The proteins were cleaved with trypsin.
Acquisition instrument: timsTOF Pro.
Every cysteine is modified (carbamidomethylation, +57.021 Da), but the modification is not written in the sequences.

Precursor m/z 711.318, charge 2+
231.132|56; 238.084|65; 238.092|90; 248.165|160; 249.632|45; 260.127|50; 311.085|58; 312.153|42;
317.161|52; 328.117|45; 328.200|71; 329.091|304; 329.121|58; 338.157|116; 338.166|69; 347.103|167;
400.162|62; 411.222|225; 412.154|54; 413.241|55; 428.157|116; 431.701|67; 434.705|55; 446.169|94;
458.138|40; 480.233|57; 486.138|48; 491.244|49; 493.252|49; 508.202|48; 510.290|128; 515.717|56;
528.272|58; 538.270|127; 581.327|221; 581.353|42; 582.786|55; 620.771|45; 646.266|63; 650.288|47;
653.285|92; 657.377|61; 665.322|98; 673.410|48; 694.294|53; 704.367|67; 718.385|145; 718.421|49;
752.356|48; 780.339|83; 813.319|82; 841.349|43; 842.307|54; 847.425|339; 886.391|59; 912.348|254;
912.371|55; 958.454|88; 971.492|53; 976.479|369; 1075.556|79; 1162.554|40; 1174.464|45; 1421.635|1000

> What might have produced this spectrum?
(+27.99)-ACSVEEHAVYTK - good

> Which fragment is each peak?
248.165 y_2, 411.222 y_3, 510.290 y_4, 581.327 y_5, 718.385 y_6, 847.425 y_7, 976.479 y_8, 1075.556 y_9, 538.270 y_9^2+, 1162.554 y_10, 347.103 b_3, 446.169 b_4, 912.348 b_8, 1174.464 b_10, 231.132 y_2-NH3, 958.454 y_8-H2O, 480.233 y_8-NH3^2+, 653.285 y_11-NH3^2+, 329.091 b_3-H2O, 428.157 b_4-H2O, 412.154 b_7-H2O^2+, 1421.635 prec

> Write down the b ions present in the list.
b3, b4, b8 and b10.

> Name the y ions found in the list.
y2, y3, y4, y5, y6, y7, y8, y9 and y10.

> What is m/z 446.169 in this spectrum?
The peak at m/z 446.169 is assigned to b_4, which represents the first 4 residues (ACSV), charge 1+.